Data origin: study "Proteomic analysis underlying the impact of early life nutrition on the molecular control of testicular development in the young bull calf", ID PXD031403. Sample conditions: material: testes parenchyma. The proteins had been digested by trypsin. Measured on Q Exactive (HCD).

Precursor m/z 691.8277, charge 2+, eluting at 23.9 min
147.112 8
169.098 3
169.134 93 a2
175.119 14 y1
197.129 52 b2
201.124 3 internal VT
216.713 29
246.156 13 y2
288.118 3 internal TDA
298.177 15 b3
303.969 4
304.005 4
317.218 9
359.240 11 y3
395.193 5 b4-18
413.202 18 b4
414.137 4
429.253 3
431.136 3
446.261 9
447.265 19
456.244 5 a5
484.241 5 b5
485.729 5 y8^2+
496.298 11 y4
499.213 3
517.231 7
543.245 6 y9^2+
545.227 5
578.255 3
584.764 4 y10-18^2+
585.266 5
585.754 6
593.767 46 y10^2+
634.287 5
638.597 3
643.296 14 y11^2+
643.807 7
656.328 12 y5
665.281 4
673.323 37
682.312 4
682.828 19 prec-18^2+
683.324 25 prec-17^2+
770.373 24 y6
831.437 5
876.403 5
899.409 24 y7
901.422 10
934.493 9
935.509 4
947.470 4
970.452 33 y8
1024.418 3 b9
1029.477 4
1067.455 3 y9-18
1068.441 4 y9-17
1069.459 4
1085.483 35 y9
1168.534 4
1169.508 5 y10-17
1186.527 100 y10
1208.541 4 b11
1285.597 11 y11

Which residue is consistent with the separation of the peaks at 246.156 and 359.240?
The spacing comes out at 113.084. That corresponds to leucine or isoleucine (L/I), residue mass 113.084.

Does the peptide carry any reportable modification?
Yes. Mods: carbamidomethylation on C8.

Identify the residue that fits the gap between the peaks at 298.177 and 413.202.
Gap of 115.025 observed, consistent with residue mass 115.027 for aspartate (D).

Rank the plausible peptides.
PVTDAENC(cam)HLAR
Est. probability: 99%

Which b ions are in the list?
b2, b3, b4, b5, b9 and b11.